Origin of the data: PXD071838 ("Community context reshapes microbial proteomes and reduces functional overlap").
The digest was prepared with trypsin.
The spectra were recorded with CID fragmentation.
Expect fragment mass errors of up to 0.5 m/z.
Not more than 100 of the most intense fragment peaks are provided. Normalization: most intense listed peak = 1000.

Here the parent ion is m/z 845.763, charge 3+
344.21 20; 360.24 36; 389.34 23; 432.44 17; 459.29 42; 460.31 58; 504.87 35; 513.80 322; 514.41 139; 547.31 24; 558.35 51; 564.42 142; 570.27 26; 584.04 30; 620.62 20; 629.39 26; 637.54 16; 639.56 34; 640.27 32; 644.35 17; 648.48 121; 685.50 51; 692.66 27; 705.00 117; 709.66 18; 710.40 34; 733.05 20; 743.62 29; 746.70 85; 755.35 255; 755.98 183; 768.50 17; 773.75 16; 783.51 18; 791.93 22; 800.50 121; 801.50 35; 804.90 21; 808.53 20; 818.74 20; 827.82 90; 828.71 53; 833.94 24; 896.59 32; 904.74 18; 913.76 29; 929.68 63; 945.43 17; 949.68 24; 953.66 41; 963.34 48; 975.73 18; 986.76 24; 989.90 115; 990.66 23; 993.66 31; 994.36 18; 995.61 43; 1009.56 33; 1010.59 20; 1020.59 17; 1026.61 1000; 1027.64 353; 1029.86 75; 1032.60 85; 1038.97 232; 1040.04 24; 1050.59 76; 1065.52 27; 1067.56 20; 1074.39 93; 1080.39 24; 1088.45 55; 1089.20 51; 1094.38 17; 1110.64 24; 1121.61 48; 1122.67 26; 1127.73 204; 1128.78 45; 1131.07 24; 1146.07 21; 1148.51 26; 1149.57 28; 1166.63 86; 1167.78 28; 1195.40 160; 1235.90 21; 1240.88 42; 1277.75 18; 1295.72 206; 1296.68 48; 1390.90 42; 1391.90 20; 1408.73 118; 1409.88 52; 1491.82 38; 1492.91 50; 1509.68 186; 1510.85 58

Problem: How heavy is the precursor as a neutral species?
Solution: M = (m/z − 1.00728) × 3 = 2534.267 Da.

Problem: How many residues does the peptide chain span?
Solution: Length: 24 residues.

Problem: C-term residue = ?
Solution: K (lysine).

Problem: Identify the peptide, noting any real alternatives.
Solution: GFALASYDQNVEITPEGNAVVNVK (firm, 99%)

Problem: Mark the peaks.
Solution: {"y10": 1026.61, "y10 M+1": 1027.64, "y10²⁺": 513.80, "b14²⁺": 755.35, "b20²⁺ or y19²⁺": 1038.97, "b12": 1295.72, "y11": 1127.73, "b14": 1509.68, "b23²⁺": 1195.40, "y11²⁺": 564.42, "b12²⁺": 648.48, "y8": 800.50, "b13": 1408.73, "b13²⁺": 705.00, "b19²⁺": 989.90, "y20²⁺": 1074.39, "b11": 1166.63, "b14-H2O²⁺": 746.70, "y9": 929.68, "b14 M+1": 1510.85, "b5": 460.31, "b13 M+1": 1409.88, "y5": 558.35, "y13²⁺": 685.50, "b12 M+1": 1296.68, "y11 M+1": 1128.78, "y12": 1240.88, "y4": 459.29, "b14-H2O": 1491.82, "y3": 360.24, "y8 M+1": 801.50, "b7": 710.40, "y10-NH3": 1009.56, "y7": 743.62, "y17²⁺": 913.76, "b11-NH3": 1149.57, "b11 M+1": 1167.78, "y6": 629.39, "b6": 547.31, "y11-NH3": 1110.64, "b4": 389.34, "y15²⁺": 791.93, "y10-NH3 M+1": 1010.59, "b10": 1067.56}